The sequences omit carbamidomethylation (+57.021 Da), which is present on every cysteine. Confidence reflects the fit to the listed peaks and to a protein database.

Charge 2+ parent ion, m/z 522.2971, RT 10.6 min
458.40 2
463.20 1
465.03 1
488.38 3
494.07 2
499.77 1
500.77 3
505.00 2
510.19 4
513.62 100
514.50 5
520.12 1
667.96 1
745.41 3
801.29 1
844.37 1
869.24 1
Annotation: 488.38 y4, 745.41 y6, 513.62 p-18^2+
Interpretation: QAVEKEIAR
Confidence in the match: 99%
Runners-up: none
Molecular formula: C44H78N14O15 | Monoisotopic mass: 1042.5771 Da | Error: +2.4 ppm | Intensity explained: 80% | From protein: tRNA uridine 5-carboxymethylaminomethyl modification enzyme MnmG (mnmG, A0A2T5IIG2) | Location: 474-482 | Organism: Trichococcus patagoniensis

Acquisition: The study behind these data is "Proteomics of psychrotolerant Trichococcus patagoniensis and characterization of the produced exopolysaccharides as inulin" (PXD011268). Sample origin: Trichococcus patagoniensis. Experimental condition: strain: DSM 18806T; material: cells; treatment: growth at 0 °C; extract: French press lysate, in-gel tryptic digest; fraction: gel slice b. The enzyme used for digestion was trypsin. The measurements used LTQ Orbitrap as the mass spectrometer and CID for fragmentation. The fragment scans are low resolution (about ±0.5 m/z).